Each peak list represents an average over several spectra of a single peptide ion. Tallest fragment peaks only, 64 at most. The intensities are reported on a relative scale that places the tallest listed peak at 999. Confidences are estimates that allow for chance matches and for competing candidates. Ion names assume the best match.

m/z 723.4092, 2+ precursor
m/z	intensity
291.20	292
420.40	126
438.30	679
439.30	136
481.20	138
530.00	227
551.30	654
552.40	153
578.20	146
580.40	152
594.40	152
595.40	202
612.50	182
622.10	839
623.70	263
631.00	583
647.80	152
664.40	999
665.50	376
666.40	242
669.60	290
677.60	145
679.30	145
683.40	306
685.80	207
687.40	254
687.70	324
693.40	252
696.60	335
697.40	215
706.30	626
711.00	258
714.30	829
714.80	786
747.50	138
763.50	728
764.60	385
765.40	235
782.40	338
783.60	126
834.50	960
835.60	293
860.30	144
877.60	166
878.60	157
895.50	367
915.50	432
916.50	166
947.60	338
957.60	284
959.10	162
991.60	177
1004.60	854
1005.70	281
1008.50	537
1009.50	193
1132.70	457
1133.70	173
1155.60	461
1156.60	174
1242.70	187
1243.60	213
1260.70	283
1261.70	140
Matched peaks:
- 291.20: y3
- 438.30: y4
- 439.30: y4 iso1
- 481.20: b5-18
- 551.30: y5
- 552.40: y5 iso1
- 631.00: y12^2+
- 664.40: y6
- 665.50: y6 iso1
- 683.40: b7
- 714.30: prec-18^2+
- 763.50: y7
- 764.60: y7 iso1
- 782.40: b8
- 783.60: b8 iso1
- 834.50: y8
- 835.60: y8 iso1
- 895.50: b9
- 947.60: y9
- 991.60: b10-17
- 1004.60: y10
- 1005.70: y10 iso1
- 1008.50: b10
- 1009.50: b10 iso1
- 1132.70: y11
- 1133.70: y11 iso1
- 1155.60: b11
- 1156.60: b11 iso1
- 1242.70: b12
- 1260.70: y12
- 1261.70: y12 iso1
Top hit: GQQQGLAVLLFSGK
ID confidence: 99%
Theoretical neutral mass: 1444.8038 Da
Backbone bonds with an ion: 11 of 13
Source protein: Nucleoporin nup184 (nup184, Q9P7M8)
Order not fixed by the main ion series: G1-Q2, G13-K14

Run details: This one is from Schizosaccharomyces pombe. Dissociation method: CID. The fragment scans are low resolution (about ±0.5 m/z).